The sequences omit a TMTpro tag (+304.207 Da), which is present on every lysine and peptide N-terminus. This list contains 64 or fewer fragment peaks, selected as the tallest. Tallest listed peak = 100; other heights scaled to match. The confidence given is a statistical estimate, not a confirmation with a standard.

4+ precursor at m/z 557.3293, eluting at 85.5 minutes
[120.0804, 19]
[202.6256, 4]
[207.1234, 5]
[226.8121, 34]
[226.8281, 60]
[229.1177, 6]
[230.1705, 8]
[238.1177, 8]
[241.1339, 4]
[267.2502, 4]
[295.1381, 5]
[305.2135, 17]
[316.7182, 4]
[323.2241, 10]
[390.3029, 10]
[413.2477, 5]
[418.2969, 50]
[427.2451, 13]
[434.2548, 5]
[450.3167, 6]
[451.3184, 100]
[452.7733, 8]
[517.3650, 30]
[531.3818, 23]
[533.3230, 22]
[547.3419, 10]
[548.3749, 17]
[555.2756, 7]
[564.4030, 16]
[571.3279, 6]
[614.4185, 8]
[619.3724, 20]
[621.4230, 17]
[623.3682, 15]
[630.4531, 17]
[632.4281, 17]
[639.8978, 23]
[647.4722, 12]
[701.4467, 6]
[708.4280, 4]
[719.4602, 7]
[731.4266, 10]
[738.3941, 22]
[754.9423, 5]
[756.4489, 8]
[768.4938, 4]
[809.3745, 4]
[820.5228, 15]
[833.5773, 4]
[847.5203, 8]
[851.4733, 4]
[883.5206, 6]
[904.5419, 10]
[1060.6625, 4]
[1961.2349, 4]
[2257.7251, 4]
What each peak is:
| m/z | ion |
|---|---|
| 120.0804 | immonium F |
| 305.2135 | whole tag |
| 390.3029 | a1 |
| 418.2969 | b1 |
| 451.3184 | y1 |
| 531.3818 | b2 |
| 555.2756 | int PGTAID |
| 564.4030 | y2 |
| 614.4185 | b3-H2O |
| 621.4230 | y3 |
| 632.4281 | b3 |
| 701.4467 | b4-H2O |
| 719.4602 | b4 |
| 768.4938 | y4 |
| 847.5203 | b5 |
| 883.5206 | y5 |
| 904.5419 | b6 |
Likeliest peptide: LLTSQGPGTAIDFGLK
Confidence in the match: firm, 99%
PTMs: only the fixed ones | Calculated mass: 2225.2917 Da | Mass error: -1.6 ppm | Cleavages seen: 11 of 15 | Precursor neutral mass: 2225.288 Da | Order not shown by the fragments: P7-I11

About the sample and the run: Enzyme: trypsin. Note that the instrument was Orbitrap Fusion Lumos.